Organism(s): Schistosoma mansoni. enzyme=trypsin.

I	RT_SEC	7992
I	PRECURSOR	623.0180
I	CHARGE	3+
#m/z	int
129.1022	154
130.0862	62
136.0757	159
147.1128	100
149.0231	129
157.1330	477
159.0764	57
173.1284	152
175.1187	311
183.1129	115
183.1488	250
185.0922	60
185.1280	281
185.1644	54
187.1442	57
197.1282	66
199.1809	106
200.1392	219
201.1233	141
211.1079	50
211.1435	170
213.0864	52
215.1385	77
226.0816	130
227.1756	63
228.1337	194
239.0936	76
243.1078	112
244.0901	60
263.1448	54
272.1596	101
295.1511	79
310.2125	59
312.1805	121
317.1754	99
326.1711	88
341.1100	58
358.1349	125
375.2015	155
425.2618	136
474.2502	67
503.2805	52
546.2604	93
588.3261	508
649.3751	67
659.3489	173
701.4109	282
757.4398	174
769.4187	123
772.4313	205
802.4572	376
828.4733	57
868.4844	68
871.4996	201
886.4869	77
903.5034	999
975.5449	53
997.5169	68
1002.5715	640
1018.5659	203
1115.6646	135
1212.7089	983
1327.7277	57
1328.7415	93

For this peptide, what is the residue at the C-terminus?
Arginine (R)

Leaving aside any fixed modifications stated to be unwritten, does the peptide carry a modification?
The answer is no.

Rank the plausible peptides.
ALLNQDPIVTTIYLHR
Match confidence: high

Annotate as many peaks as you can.
  136.08 Y immonium
  157.13 a2
  173.13 internal VT-CO
  175.12 y1
  183.11 internal VT-H2O
  183.15 internal PI-CO
  185.09 internal DP-CO
  185.13 b2
  187.14 internal TI-CO
  197.13 internal TI-H2O
  199.18 internal LL-CO
  200.14 internal LN-CO
  201.12 internal VT
  211.14 internal PI
  213.09 internal DP
  215.14 internal TI
  227.18 internal LL
  228.13 internal LN
  243.11 internal NQ
  295.15 y2-NH3
  310.21 internal PIV
  312.18 y2
  326.17 internal DPI
  358.13 internal NQD
  425.26 y3
  588.33 y4
  701.41 y5
  802.46 y6
  903.50 y7
  1002.57 y8
  1115.66 y9
  1212.71 y10
  1327.73 y11

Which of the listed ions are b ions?
b2.

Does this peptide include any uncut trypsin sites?
Missed sites: 0.

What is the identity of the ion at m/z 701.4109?
The peak at m/z 701.4109 is y5: the last 5 residues (IYLHR), charge 1+.